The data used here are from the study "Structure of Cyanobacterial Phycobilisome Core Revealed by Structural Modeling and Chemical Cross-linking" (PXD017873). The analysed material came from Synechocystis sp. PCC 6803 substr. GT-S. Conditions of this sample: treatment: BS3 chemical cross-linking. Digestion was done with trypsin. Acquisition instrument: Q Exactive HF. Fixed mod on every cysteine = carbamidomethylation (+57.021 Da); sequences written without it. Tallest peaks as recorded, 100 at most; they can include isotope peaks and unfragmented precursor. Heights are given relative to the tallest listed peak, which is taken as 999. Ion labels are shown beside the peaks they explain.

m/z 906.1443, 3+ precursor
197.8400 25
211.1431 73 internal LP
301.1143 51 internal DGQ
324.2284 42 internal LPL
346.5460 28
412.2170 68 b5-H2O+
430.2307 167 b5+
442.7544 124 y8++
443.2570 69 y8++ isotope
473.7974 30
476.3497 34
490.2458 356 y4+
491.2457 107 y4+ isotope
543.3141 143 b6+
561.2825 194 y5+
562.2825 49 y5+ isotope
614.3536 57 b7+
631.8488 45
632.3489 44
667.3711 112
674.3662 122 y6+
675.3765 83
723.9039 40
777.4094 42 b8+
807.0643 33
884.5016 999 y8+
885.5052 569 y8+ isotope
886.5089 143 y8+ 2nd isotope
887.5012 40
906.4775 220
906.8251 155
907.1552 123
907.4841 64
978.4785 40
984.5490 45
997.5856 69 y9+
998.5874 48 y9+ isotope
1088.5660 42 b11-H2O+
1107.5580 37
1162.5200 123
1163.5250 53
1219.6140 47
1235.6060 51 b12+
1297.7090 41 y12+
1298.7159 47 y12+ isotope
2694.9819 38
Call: SGITAIAYETVELADGQLPLLAPMSR (prob. 90%)
Calculated mass: 2715.4153 Da; Precursor error: -1.6 ppm; Matched intensity: 72%; Bond coverage: 11 of 25; Source protein: Alanine dehydrogenase (sll1682, P72775); Position in protein: 109-134; Species: Synechocystis sp.; Precursor neutral mass: 2715.411 Da; Residues whose order the peaks leave open: S1-A5, E9-E12, L13-A14, D15-Q17, P19-L20, P23-R26